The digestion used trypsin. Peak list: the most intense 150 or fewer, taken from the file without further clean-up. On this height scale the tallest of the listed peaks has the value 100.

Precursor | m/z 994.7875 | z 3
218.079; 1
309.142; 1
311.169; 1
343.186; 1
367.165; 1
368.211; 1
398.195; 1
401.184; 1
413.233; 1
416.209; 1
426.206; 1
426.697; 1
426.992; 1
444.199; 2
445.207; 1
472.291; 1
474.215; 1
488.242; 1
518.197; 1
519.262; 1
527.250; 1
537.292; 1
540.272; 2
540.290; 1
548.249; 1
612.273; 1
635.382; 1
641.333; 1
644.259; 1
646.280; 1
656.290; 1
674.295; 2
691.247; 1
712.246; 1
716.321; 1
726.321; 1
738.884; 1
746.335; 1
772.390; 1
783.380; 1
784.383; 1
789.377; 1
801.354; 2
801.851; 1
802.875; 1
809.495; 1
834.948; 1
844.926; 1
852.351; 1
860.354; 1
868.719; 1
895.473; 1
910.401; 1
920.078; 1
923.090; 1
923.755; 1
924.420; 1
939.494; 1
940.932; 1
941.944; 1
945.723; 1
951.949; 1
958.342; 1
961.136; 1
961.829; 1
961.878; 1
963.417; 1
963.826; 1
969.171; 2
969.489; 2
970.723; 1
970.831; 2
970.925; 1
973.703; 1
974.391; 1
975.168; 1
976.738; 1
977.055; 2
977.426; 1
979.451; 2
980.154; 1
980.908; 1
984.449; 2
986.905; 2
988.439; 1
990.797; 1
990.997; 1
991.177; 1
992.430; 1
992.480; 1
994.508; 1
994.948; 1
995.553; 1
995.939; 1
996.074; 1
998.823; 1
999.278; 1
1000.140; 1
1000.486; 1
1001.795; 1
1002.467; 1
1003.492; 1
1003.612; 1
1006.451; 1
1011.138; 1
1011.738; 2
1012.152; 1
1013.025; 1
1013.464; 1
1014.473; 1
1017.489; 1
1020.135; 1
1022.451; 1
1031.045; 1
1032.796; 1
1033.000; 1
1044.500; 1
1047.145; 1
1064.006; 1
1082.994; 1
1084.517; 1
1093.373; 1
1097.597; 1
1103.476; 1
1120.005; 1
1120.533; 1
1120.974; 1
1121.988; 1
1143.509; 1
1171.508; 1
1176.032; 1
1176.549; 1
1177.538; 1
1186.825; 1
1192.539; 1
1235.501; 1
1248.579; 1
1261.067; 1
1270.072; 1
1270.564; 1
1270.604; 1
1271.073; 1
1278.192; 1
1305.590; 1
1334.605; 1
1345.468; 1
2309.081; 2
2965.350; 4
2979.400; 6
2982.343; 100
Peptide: SEVGATEADLEPLAHDAFNDVC(+57.02)TPGNPR, probability 55%
Labelled peaks:
401.184 → y7 2+
426.206 → b5-H2O
527.250 → b6-H2O
540.290 → y5
641.333 → y6
656.290 → b7-H2O
674.295 → b7
801.354 → y7
860.354 → b9
940.932 → y17 2+
984.449 → b19 2+
1082.994 → b21-NH3 2+
1171.508 → b22 2+
1261.067 → y23-H2O 2+
1270.072 → y23 2+
1270.564 → b24 2+
1271.073 → b24 2+ 13C
1305.590 → y24 2+
2309.081 → y21
2982.343 → parent